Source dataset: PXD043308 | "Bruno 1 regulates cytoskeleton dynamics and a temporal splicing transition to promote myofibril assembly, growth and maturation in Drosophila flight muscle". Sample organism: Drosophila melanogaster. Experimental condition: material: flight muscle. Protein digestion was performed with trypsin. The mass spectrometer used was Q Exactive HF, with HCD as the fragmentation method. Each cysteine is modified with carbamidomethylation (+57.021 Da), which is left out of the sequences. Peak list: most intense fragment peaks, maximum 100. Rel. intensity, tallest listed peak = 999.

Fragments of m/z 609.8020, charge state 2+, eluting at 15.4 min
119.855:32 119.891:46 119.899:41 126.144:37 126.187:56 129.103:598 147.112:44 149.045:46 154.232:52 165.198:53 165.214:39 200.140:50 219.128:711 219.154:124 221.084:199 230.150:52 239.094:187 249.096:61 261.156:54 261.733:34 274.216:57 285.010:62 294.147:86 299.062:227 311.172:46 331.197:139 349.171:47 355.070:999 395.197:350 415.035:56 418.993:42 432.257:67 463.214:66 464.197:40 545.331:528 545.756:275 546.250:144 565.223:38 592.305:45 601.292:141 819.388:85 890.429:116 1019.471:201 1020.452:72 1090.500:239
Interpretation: KAEAEEEERK
How sure: very strong
Mods: none | Elemental formula: C49H83N15O21 | Share of listed intensity explained: 28% | Bond coverage: 6 of 9 | Precursor neutral mass: 1217.589 Da | Order not shown by the fragments: E8-R9
Ion assignments: [(129.103, "y1-18"), (147.112, "y1"), (200.140, "b2"), (311.172, "b3-18"), (432.257, "y3"), (545.756, "y9^2+"), (601.292, "precursor-17^2+"), (819.388, "y6"), (890.429, "y7"), (1019.471, "y8"), (1090.500, "y9")]